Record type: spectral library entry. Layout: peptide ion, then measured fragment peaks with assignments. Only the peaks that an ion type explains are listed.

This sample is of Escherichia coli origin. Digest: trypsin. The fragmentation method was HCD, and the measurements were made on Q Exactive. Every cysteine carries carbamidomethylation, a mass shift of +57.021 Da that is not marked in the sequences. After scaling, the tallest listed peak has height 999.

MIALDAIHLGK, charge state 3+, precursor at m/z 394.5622
84.08 59 K-NH3 immonium
86.10 999 L/I immonium
104.05 388 M immonium
110.07 306 H immonium
129.10 46 y1-H2O+
130.09 56 y1-NH3+
147.11 43 y1+
157.13 576 int. IA-CO
185.13 180 int. IA
217.14 760 a2+
223.16 89 int. IH-CO
245.13 66 b2+
251.15 168 int. IH
300.15 57 int. ALD
317.22 122 y3+
322.19 53 int. AIH
377.21 45 y7++
437.21 171 int. DAIH
454.28 159 y4+
638.40 125 y6+
753.42 238 y7+
Confidence: 99%